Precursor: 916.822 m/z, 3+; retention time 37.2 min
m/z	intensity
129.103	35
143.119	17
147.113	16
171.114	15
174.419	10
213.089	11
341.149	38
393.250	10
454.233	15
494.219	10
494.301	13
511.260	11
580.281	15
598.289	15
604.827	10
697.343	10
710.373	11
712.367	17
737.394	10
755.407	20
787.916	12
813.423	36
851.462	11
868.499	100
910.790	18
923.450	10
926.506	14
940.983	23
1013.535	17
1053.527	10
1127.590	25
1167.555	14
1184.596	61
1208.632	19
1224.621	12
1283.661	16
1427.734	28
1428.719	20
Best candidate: GINDNKLIPDQLGSVGNSITSMTFVK
Match confidence: firm
Chemical formula: C119H198N32O40S; Share of listed intensity explained: 80%; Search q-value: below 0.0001; Protein match: Molybdopterin oxidoreductase Fe4S4 domain protein (DEACI_0349, A0A8S0WQ91); Precursor neutral mass: 2747.444 Da
Interpreted peaks: [(147.113, "y1"), (393.250, "y3"), (494.301, "y4"), (712.367, "y6"), (813.423, "y7"), (926.506, "y8"), (1013.535, "y9"), (1127.590, "y10"), (1184.596, "y11"), (1283.661, "y12"), (1427.734, "y14"), (940.983, "y18^2+"), (171.114, "b2"), (755.407, "b7"), (868.499, "b8"), (1208.632, "b11"), (604.827, "b11^2+"), (129.103, "y1-H2O"), (1167.555, "y11-NH3"), (737.394, "b7-H2O"), (851.462, "b8-NH3"), (143.119, "a2"), (213.089, "internal PD"), (341.149, "internal PDQ"), (454.233, "internal IPDQ"), (598.289, "internal PDQLGS")]

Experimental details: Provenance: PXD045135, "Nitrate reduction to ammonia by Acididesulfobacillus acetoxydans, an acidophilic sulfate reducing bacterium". The biological material was derived from Acididesulfobacillus acetoxydans. Recorded for this sample: strain: DSM 29876; material: cells; medium: anoxic basal medium with glycerol and yeast extract; time: mid-exponential phase; treatment: sulfate as electron acceptor (20 mM sulfate). The proteins underwent trypsin digestion. MS2 spectra: HCD, acquired on Orbitrap Exploris 480.